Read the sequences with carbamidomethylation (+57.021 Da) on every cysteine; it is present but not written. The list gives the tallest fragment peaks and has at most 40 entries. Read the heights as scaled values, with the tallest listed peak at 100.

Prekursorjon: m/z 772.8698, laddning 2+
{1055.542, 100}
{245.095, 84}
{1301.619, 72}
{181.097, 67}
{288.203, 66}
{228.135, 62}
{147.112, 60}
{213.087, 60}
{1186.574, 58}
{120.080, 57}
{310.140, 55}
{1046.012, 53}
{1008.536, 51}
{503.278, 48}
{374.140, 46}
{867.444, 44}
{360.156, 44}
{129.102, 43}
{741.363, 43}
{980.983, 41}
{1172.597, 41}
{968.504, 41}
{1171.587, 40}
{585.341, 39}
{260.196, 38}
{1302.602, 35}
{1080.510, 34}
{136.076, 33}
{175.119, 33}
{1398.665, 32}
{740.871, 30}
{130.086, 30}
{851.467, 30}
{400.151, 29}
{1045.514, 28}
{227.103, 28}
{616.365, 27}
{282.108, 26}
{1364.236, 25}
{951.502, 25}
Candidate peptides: {"M[+15.9949]PEYGTSFLNELK": "high, 99%"}
Elemental formula: C69H105N15O23S
Monoisotopic mass: 1543.7228 Da
Precursor error: +1.4 ppm
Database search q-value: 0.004
Measured neutral mass: 1543.725 Da
Order not fixed by the main ion series: M1-P2, T6-F8, N10-E11
Fragment ions:
{1055.542, 100} unassigned
{245.095, 84} b(2)
{1301.619, 72} unassigned
{181.097, 67} b(2)-CH4SO
{288.203, 66} unassigned
{228.135, 62} unassigned
{147.112, 60} y(1)
{213.087, 60} unassigned
{1186.574, 58} unassigned
{120.080, 57} F immonium
{310.140, 55} b(3)-CH4SO
{1046.012, 53} unassigned
{1008.536, 51} y(9)
{503.278, 48} y(4)
{374.140, 46} b(3)
{867.444, 44} unassigned
{360.156, 44} unassigned
{129.102, 43} y(1)-H2O
{741.363, 43} unassigned
{980.983, 41} unassigned
{1172.597, 41} y(10) M+1
{968.504, 41} unassigned
{1171.587, 40} y(10)
{585.341, 39} unassigned
{260.196, 38} y(2)
{1302.602, 35} unassigned
{1080.510, 34} unassigned
{136.076, 33} Y immonium
{175.119, 33} unassigned
{1398.665, 32} unassigned
{740.871, 30} precursor-CH4SO 2+
{130.086, 30} y(1)-NH3
{851.467, 30} unassigned
{400.151, 29} unassigned
{1045.514, 28} unassigned
{227.103, 28} unassigned
{616.365, 27} y(5)
{282.108, 26} unassigned
{1364.236, 25} unassigned
{951.502, 25} y(8)

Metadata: The sample was digested using trypsin. Fragmentation was carried out by HCD, with Q Exactive HF as the instrument.